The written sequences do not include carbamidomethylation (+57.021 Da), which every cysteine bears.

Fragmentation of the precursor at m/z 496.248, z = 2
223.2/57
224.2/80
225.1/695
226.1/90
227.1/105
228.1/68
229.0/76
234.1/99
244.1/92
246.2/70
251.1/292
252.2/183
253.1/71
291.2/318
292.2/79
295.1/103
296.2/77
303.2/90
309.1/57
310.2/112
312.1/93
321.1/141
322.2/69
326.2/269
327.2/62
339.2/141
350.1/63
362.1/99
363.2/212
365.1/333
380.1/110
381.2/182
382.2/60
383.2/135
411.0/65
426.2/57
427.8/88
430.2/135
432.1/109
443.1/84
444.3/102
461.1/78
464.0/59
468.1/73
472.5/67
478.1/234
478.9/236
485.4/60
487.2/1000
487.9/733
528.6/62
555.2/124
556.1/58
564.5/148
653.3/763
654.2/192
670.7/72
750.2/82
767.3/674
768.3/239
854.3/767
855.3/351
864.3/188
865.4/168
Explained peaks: 312.1 y2, 443.1 y3, 653.3 y5, 767.3 y6, 854.3 y7, 427.8 y7^2, 225.1 b2, 339.2 b3, 295.1 y2-NH3, 426.2 y3-NH3, 321.1 b3-H2O, 487.2 p-H2O^2, 654.2 y5 isotope, 768.3 y6 isotope, 855.3 y7 isotope
Leading candidate: HSNPLMHR, probability 99%
Chemical formula: C41H66N16O11S
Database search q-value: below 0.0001
Source protein: Uncharacterized protein YceG (yceG, O34809)
Location: 120-127
Taxon: Bacillus subtilis
Precursor neutral mass: 990.481 Da
Residues the ladder does not order: P4-L5, H7-R8

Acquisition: This sample is of Bacillus subtilis subsp. subtilis NCIB 3610 = ATCC 6051 = DSM 10 origin. Sample conditions: strain: NCIB 3610; material: pellicle biofilm cells; time: 28 h. Digestion was done with trypsin. Fragmented using HCD. Fragment masses are of low resolution, good to about 0.5 m/z.